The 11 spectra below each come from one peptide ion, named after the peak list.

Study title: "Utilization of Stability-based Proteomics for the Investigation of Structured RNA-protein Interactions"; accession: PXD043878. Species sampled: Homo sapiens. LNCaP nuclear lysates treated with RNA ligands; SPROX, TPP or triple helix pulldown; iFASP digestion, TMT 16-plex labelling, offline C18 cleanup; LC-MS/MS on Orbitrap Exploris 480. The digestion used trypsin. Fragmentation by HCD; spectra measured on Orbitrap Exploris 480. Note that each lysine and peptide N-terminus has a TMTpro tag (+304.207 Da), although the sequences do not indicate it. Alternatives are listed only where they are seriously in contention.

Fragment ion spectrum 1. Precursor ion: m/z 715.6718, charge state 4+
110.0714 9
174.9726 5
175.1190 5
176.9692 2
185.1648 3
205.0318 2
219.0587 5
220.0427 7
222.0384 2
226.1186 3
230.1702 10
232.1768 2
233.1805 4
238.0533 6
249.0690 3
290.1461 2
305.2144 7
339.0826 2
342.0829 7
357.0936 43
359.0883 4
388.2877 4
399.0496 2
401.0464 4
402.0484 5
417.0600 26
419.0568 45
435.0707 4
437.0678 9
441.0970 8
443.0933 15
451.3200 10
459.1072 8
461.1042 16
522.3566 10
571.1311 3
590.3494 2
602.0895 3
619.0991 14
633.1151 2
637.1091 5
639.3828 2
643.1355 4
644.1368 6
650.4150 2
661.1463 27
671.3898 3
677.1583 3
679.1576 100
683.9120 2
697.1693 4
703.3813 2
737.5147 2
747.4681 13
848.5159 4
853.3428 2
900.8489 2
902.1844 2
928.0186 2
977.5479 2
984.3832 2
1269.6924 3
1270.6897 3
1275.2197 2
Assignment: KQNEAAKEAETPQAK
Conf.: 0.90
Matched peaks:
ion	m/z
intact tag	305.2144
y1	451.3200
y2	522.3566
b5(2+)	590.3494
y3	650.4150
b10(3+)	671.3898
b1	737.5147
y4	747.4681
y5	848.5159

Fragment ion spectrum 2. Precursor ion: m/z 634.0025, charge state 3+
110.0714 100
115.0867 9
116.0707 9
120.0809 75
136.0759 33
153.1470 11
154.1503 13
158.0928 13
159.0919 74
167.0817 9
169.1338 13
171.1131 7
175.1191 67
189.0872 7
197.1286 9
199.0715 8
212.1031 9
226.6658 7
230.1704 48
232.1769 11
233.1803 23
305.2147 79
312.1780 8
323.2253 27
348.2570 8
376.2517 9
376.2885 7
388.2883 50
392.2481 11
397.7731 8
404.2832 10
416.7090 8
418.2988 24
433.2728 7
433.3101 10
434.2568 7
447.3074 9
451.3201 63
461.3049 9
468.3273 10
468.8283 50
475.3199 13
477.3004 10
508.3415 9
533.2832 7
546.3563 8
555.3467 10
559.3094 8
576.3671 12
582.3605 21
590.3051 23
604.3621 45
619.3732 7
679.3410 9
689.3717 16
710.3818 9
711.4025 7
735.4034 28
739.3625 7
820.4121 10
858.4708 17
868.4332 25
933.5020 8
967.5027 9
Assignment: SSGTSSGVLMVGPNFR
Conf.: 0.99
Matched peaks:
ion	m/z
Imm-F	120.0809
y1-NH3	158.0928
y1	175.1191
intact tag	305.2147
b1	392.2481
y4	533.2832
y5	590.3051
y6	689.3717
y7	820.4121
b7	868.4332
y8	933.5020
b8	967.5027

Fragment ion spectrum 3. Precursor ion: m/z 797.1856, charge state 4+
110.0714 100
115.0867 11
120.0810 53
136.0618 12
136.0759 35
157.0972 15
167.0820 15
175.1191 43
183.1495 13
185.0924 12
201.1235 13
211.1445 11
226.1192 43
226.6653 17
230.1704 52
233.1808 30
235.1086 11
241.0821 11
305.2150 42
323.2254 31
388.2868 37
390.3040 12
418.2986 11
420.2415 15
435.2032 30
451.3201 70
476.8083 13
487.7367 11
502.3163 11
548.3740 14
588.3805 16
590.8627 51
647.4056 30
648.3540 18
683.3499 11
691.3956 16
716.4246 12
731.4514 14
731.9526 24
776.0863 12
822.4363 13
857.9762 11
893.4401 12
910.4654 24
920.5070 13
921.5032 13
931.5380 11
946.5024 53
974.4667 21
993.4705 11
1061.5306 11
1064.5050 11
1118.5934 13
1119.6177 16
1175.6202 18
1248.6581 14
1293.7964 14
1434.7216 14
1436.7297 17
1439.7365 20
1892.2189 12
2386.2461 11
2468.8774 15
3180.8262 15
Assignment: KAGSVELPAPSPMPQLPPDTLEM(+15.99)R
Conf.: 0.85
Other possibilities: other, probability 0.15
Matched peaks:
ion	m/z
y1	175.1191
intact tag	305.2150
b4(2+)	476.8083
y8(2+)	487.7367
b6(2+)	590.8627
b7(2+)	647.4056
b9(2+)	731.4514
b9(2+)+i	731.9526
y8-CH4SO	910.4654
y8	974.4667
y11-CH4SO	1248.6581
b7	1293.7964

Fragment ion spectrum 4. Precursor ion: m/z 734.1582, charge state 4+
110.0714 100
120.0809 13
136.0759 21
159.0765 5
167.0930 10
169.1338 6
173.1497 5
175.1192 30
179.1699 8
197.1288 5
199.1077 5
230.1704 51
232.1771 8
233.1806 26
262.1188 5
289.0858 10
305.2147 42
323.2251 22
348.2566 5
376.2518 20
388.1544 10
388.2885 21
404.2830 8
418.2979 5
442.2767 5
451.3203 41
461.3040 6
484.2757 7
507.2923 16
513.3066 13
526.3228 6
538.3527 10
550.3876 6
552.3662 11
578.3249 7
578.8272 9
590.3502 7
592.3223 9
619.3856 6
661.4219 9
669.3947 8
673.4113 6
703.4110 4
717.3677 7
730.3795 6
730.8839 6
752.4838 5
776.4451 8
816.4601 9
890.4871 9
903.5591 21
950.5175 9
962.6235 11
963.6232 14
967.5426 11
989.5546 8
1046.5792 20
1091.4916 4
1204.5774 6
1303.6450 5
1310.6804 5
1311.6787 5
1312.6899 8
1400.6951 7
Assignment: KESEFDDEPKFMSK
Conf.: 0.90
Matched peaks:
ion	m/z
Imm-F	120.0809
intact tag	305.2147
y1	451.3203
y2	538.3527
y3	669.3947
y6(2+)	673.4113
b7(2+)	730.3795
b7(2+)+i	730.8839
y4	816.4601

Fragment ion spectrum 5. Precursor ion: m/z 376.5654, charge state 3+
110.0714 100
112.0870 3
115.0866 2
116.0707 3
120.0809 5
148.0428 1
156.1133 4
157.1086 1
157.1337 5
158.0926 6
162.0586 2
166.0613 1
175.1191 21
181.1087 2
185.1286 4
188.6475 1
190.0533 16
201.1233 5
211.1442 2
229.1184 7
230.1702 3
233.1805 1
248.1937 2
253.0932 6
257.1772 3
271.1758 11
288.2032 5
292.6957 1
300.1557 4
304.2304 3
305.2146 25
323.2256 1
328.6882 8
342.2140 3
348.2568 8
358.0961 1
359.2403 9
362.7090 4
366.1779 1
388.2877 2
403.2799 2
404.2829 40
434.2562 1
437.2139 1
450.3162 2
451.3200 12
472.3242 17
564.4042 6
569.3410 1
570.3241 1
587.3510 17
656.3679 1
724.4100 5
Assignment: VHDLALR
Conf.: 0.99
Matched peaks:
ion	m/z
Imm-H	110.0714
Imm-R-NH3	112.0870
y1-H2O	157.1086
int LA-CO	157.1337
y1-NH3	158.0926
y1	175.1191
int LA	185.1286
int DL-CO	201.1233
int DL	229.1184
int HD	253.0932
b2(2+)	271.1758
y2	288.2032
int DLA	300.1557
intact tag	305.2146
b3(2+)	328.6882
y3-NH3	342.2140
y3	359.2403
y6(2+)	362.7090
int HDL	366.1779
b1	404.2829
int HDLA	437.2139
y4	472.3242
y5-H2O	569.3410
y5-NH3	570.3241
y5	587.3510
b3	656.3679
y6	724.4100

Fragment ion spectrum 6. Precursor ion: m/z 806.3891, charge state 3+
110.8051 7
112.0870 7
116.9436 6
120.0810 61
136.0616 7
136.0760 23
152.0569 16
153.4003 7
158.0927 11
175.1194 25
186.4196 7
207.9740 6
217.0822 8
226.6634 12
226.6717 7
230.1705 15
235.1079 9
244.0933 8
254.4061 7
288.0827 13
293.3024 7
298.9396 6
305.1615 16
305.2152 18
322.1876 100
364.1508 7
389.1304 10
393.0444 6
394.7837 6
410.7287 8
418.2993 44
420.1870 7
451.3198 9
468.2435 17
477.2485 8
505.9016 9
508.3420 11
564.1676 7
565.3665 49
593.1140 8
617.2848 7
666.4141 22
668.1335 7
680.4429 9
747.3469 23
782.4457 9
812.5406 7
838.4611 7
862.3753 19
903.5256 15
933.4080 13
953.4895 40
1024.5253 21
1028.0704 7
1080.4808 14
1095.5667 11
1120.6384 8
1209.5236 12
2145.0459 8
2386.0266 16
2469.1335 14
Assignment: LFTDGDAALEFADFYDFR
Conf.: 0.99
Matched peaks:
ion	m/z
Imm-R-NH3	112.0870
Imm-F	120.0810
Imm-Y	136.0760
y1-NH3	158.0927
y1	175.1194
int TD	217.0822
int GDA	244.0933
int DGD	288.0827
y2-NH3	305.1615
intact tag	305.2152
y2	322.1876
int FTD	364.1508
int TDGD	389.1304
b1	418.2993
y3-NH3	420.1870
b2	565.3665
b3	666.4141
y5	747.3469
b5	838.4611
y6	862.3753
y7	933.4080
b6	953.4895
b7	1024.5253
y8	1080.4808
b8	1095.5667
y9	1209.5236

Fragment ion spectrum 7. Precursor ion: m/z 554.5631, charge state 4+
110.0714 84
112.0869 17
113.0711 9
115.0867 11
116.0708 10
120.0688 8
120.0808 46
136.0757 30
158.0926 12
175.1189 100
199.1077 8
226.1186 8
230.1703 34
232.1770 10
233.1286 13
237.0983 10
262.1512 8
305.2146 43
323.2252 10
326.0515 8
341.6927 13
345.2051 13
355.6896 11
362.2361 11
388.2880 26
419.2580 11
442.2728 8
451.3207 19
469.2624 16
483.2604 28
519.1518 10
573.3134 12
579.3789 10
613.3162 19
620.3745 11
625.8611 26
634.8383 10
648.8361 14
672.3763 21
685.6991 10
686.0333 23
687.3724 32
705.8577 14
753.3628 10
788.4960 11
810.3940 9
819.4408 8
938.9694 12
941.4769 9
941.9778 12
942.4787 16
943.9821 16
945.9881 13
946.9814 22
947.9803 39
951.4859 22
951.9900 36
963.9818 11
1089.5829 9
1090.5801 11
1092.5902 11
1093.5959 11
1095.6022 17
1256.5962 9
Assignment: GGNRFEPYANPTKR
Conf.: 0.99
Matched peaks:
ion	m/z
Imm-R-NH3	112.0869
Imm-F	120.0808
Imm-Y	136.0757
y1-NH3	158.0926
y1	175.1189
intact tag	305.2146
b4(2+)	345.2051
b1	362.2361
b2	419.2580
b6(2+)	483.2604
b8(2+)	613.3162
y8(2+)	625.8611
b9(2+)	648.8361
b4-NH3	672.3763
b10(2+)	705.8577
y4-NH3	788.4960
b5-NH3	819.4408

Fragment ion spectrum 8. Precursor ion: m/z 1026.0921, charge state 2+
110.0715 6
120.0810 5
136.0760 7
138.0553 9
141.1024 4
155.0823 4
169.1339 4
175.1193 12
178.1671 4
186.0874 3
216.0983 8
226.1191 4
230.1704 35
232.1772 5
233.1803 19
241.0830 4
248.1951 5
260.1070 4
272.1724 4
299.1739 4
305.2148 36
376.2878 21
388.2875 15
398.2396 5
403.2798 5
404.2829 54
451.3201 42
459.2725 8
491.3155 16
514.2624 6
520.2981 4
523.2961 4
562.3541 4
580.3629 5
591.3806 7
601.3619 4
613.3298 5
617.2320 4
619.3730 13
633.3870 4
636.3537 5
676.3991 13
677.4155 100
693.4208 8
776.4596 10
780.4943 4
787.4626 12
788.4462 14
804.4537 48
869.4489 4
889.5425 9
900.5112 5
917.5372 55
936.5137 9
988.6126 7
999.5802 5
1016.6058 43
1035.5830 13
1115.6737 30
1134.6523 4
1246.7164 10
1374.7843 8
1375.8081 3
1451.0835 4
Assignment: VSQGQLVVMQPEK
Conf.: 0.99
Matched peaks:
ion	m/z
int QG	186.0874
int SQ	216.0983
int QP	226.1191
int MQ	260.1070
int GQL	299.1739
intact tag	305.2148
a1	376.2878
int GQLV	398.2396
b1	404.2829
y1	451.3201
b2	491.3155
y2-H2O	562.3541
y2	580.3629
a3	591.3806
b3-H2O	601.3619
b3	619.3730
b4	676.3991
y3	677.4155
a5	776.4596
y4-H2O	787.4626
y4-NH3	788.4462
b5	804.4537
a6	889.5425
b6-NH3	900.5112
b6	917.5372
y5	936.5137
a7	988.6126
b7-NH3	999.5802
b7	1016.6058
y6	1035.5830
b8	1115.6737
y7	1134.6523
b9	1246.7164
b10	1374.7843

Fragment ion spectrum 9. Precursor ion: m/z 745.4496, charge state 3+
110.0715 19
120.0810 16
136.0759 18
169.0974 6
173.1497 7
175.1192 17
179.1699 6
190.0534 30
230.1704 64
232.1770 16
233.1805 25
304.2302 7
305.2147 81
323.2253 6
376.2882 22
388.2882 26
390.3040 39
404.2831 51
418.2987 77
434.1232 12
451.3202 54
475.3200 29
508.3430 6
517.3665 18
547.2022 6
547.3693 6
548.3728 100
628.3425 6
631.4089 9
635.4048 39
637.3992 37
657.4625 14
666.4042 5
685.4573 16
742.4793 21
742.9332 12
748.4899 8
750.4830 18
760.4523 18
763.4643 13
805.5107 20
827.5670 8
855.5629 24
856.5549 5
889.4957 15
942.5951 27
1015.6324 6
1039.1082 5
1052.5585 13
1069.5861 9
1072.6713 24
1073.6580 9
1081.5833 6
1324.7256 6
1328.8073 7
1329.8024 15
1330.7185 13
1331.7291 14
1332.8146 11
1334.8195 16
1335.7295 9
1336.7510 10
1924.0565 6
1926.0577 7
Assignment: VINEEYKIWK
Conf.: 0.99
Matched peaks:
ion	m/z
Imm-Y	136.0759
intact tag	305.2147
a1	376.2882
b1	404.2831
y1	451.3202
b2	517.3665
b3	631.4089
y2	637.3992
b7(2+)	742.9332
y3	750.4830
b4	760.4523
b5	889.4957
b6	1052.5585

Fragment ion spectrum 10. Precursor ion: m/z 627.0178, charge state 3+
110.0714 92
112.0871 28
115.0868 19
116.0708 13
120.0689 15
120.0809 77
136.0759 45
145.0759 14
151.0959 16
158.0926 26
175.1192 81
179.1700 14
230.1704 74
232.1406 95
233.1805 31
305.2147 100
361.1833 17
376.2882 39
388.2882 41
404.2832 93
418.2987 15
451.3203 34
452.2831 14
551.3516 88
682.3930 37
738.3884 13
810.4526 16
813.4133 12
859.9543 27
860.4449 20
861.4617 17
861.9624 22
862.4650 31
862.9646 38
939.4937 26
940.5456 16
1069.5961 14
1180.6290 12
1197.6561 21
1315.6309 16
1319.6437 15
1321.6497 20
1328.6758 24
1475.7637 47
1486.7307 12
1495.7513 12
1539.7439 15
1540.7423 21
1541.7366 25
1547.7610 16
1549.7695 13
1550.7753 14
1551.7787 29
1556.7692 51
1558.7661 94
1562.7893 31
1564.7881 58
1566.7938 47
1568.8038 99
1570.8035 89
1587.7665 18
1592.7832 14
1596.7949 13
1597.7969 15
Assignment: VFMQEFKEGR
Conf.: 0.99
Matched peaks:
ion	m/z
Imm-R-NH3	112.0871
Imm-F	120.0809
y1-NH3	158.0926
y1	175.1192
y2	232.1406
intact tag	305.2147
y3	361.1833
a1	376.2882
b1	404.2832
b2	551.3516
b3	682.3930
y9(2+)	738.3884
b4	810.4526
b5	939.4937
y5	940.5456
y6	1069.5961
y7-NH3	1180.6290
y7	1197.6561
y9	1475.7637

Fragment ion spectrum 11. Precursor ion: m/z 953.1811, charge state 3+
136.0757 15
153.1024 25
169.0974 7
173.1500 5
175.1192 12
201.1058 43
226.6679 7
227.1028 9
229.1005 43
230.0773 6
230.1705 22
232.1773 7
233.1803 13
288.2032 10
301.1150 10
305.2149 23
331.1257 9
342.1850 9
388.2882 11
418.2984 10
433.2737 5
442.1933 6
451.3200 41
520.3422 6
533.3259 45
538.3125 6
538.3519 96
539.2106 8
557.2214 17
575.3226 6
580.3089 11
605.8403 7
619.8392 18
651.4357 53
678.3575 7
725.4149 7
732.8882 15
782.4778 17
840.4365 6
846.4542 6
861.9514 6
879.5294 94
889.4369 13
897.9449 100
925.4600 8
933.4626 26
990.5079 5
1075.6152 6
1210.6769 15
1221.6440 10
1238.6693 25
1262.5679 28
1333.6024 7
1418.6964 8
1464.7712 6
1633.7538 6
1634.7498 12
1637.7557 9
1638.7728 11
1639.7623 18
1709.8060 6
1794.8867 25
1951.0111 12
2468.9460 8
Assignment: LDVRDTAYPETNDAIPMISK
Conf.: 0.99
Matched peaks:
ion	m/z
Imm-Y	136.0757
int PM-CO	201.1058
int PE	227.1028
int PM	229.1005
int ND	230.0773
int NDA	301.1150
intact tag	305.2149
int TND	331.1257
int IPM	342.1850
b1	418.2984
int PETN	442.1933
y1	451.3200
y2-H2O	520.3422
b2	533.3259
b7(2+)	538.3125
y2	538.3519
int PETND	557.2214
b8(2+)	619.8392
y3	651.4357
b10(2+)	732.8882
y4	782.4778
b12(2+)	840.4365
y5	879.5294
b13-NH3(2+)	889.4369
b13(2+)	897.9449
b14(2+)	933.4626
b7	1075.6152
a8	1210.6769
b8-NH3	1221.6440
b8	1238.6693
b10	1464.7712
b13	1794.8867